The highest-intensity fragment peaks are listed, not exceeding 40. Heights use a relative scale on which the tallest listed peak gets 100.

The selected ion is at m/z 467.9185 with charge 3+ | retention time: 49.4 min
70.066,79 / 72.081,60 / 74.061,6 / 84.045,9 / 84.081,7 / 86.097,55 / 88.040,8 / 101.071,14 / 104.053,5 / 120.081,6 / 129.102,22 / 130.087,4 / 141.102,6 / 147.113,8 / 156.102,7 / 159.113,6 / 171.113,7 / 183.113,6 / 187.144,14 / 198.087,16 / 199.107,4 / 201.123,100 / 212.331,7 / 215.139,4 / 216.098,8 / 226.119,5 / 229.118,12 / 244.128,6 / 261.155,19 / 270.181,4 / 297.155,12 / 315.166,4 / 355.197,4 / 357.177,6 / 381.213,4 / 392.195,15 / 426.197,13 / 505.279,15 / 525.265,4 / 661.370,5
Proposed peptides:
#1 DIQSVPTGVLMNK, very high, 99%
Mods: none; Chemical formula: C60H104N16O20S; Theoretical neutral mass: 1400.7334 Da; Error: +0.2 ppm; Share of listed intensity explained: 89%; Bonds covered: 7 of 12; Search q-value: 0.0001; From protein: Amino acid ABC transporter substrate-binding protein (FTRO_0041350, A0A3F3H1B6); Residues: 214-226; Species: Fructobacillus tropaeoli; Precursor neutral mass: 1400.734 Da; Stretches of unproven order: D1-I2, S4-T7, G8-V9
Fragment ions: y1 = 147.113, y1²⁺ = 74.061, y2 = 261.155, y3 = 392.195, y4 = 505.279, y6 = 661.370, b2 = 229.118, b3 = 357.177, y1-H2O = 129.102, y1-NH3 = 130.087, y2-NH3 = 244.128, b4-H2O = 426.197, b5-H2O = 525.265, a1 = 88.040, a2 = 201.123, internal PT-CO = 171.113, internal QS-H2O = 198.087, internal PT = 199.107, internal QS = 216.098, internal GVL = 270.181, internal QSV-H2O = 297.155, internal QSV = 315.166, internal VPTG = 355.197, imm(P) = 70.066, imm(V) = 72.081, imm(Q-NH3) = 84.045, imm(K-NH3) = 84.081, imm(L/I) = 86.097, imm(Q) = 101.071, imm(M) = 104.053

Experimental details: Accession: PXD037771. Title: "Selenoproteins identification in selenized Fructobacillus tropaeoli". organism=Fructobacillus tropaeoli. Digestion protease: trypsin. The spectra come from Q Exactive HF, and fragmentation was by HCD.